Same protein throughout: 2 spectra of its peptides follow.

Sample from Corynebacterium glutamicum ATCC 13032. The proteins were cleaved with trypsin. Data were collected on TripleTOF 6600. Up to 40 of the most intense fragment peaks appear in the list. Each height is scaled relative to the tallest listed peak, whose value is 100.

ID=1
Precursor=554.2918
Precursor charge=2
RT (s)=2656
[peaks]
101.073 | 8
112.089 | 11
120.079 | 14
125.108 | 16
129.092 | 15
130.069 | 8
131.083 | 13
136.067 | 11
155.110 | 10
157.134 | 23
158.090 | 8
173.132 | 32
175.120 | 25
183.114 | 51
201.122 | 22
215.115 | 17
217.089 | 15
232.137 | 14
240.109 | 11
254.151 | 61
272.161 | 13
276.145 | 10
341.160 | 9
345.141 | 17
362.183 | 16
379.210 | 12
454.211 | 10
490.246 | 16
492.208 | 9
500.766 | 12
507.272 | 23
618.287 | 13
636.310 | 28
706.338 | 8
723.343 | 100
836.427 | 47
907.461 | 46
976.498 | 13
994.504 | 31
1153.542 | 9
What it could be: {"LSALSEQFGR": "high"}
Identified fragments:
mz,ion
723.343,y6
254.151,b3-H2O
183.114,b2-H2O
836.427,y7
907.461,y8
994.504,y9
636.310,y5
175.120,y1
507.272,y4
201.122,b2
345.141,SEQ internal
215.115,y2-NH3
362.183,y3-NH3
490.246,y4-NH3
232.137,y2
120.079,imm(F)
976.498,y9-H2O
272.161,b3
618.287,y5-H2O
379.210,y3
492.208,SEQF internal
158.090,y1-NH3

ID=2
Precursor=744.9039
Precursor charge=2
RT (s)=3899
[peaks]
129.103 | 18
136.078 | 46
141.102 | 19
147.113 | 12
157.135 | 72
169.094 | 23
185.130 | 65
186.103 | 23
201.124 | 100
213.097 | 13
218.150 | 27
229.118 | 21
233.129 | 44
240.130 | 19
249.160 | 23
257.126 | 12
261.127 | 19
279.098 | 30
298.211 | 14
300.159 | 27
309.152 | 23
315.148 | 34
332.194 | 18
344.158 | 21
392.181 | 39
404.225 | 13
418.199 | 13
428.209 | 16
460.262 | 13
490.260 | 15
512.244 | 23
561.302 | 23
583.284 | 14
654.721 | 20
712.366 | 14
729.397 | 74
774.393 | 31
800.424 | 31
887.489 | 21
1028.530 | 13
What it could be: {"ALLYDLAPAASANAK": "high"}
Identified fragments:
mz,ion
201.124,y2-NH3
729.397,y8
157.135,a2
185.130,b2
136.078,imm(Y)
392.181,LYD internal
800.424,y9
279.098,YD internal
218.150,y2
561.302,y6
512.244,PAASAN internal
344.158,ASAN internal
229.118,DL internal
332.194,y3
129.103,y1-H2O
490.260,y5
712.366,y8-NH3
298.211,b3
1028.530,y11
147.113,y1
257.126,ANA internal

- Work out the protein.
  Zn-dependent oligopeptidases (Cgl2301, Q8NNA3).

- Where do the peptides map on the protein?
  LSALSEQFGR (159-168), ALLYDLAPAASANAK (287-301).

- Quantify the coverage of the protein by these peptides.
  Covered residues: 25/678 (4%).